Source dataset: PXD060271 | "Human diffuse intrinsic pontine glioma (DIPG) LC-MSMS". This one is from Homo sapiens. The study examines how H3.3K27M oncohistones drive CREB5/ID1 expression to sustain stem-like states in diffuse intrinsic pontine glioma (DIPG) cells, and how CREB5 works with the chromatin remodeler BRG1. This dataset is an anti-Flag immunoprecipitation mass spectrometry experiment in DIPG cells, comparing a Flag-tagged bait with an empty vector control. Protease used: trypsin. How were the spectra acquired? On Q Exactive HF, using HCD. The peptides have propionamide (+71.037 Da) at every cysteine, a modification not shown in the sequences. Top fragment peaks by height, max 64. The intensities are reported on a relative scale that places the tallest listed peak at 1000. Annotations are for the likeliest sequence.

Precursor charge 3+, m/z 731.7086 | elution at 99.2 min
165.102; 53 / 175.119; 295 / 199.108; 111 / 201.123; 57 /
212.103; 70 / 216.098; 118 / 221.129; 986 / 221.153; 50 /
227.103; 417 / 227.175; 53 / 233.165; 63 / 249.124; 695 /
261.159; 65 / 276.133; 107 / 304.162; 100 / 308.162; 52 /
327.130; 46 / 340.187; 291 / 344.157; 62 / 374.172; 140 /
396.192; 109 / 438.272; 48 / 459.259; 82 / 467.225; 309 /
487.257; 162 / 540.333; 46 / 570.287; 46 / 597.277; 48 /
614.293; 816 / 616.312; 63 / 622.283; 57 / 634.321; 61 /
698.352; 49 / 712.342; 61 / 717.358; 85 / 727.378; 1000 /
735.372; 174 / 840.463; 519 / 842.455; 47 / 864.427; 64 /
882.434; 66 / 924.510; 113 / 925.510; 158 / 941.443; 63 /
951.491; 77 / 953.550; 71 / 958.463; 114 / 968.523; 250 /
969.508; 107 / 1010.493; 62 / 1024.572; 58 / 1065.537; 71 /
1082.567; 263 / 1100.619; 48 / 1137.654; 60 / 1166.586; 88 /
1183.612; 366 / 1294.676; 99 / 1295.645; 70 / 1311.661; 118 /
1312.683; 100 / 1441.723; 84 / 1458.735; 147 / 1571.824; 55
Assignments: 175.12 y1 +R | 304.16 y2 +E | 467.23 y3 +Y | 614.29 y4 +F | 727.38 y5 +L | 840.46 y6 +L | 968.52 y7 +Q | 1082.57 y8 +N | 1183.61 y9 +T | 1311.66 y10 +Q | 1458.74 y11 +F | 1571.82 y12 +I | 249.12 b2 +TF | 396.19 b3 +F | 622.28 b5 +PE | 735.37 b6 +I | 882.43 b7 +F | 1010.49 b8 +Q | 951.49 y7-17 | 1065.54 y8-17 | 1166.59 y9-17 | 1441.72 y11-17 | 717.36 b6-18 | 864.43 b7-18 | 221.13 a2 | 199.11 internal PE-28 | 216.10 internal TN | 227.10 internal PE | 227.18 internal LL | 233.17 internal IF-28 | 261.16 internal IF | 276.13 internal FQ | 340.19 internal PEI | 344.16 internal QTN | 374.17 internal FPE | 487.26 internal FPEI
Top hit: TFFPEIFQTNQLLFYER [99%]
Mods: none | Formula: C106H149N23O28 | Precursor error: +4.4 ppm | Intensity explained: 81% | Source protein: SHC SH2 domain-binding protein 1 (SHCBP1, Q8NEM2) | Species: Homo sapiens | Order not shown by the fragments: T1-F2, P4-E5